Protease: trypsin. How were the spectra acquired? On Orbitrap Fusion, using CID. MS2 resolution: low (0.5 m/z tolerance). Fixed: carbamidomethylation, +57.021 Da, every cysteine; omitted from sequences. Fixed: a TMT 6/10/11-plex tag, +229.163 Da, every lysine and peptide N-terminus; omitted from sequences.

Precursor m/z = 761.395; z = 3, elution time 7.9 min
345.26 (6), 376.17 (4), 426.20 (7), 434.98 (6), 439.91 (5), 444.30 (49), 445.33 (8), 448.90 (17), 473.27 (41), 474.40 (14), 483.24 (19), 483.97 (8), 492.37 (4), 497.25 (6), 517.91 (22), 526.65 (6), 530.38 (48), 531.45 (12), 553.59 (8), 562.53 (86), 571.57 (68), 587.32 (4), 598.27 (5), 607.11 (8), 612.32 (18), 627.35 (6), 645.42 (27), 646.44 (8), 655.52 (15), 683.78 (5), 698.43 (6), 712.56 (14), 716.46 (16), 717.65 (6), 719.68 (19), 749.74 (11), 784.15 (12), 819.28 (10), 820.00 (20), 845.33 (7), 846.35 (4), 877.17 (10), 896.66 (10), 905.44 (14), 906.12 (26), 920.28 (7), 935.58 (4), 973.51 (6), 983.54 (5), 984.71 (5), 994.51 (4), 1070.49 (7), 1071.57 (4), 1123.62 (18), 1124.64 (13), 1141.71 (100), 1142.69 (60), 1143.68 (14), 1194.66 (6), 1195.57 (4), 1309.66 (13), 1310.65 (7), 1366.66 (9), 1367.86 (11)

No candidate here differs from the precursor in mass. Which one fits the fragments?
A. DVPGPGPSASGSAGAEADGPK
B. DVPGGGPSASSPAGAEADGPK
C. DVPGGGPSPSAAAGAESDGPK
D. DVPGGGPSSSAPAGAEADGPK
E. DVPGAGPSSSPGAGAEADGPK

D fits best.

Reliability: 99%
Fragment ions:
b1	345.26
y1	376.17
b2-18	426.20
b2	444.30
b2 M+1	445.33
b8^2	448.90
y2	473.27
y2 M+1	474.40
y3	530.38
y3 M+1	531.45
b11-18^2 or y10-18^2	562.53
y10^2 or b11^2	571.57
y11^2	607.11
y4	645.42
y4 M+1	646.44
b13^2 or b5	655.52
y5-18	698.43
b6	712.56
y5	716.46
y5 M+1	717.65
b15^2	719.68
b16^2	784.15
b17^2	819.28
y6	845.33
y6 M+1	846.35
b18^2	877.17
b8 or b19-18^2	896.66
b19^2	905.44
y19^2	920.28
y8	973.51
b9	983.54
b10	1070.49
b10 M+1	1071.57
b11-18 or y10-18	1123.62
y10 or b11	1141.71
y11-18	1194.66
y11-18 M+1	1195.57
b13	1309.66
b13 M+1	1310.65
b14	1366.66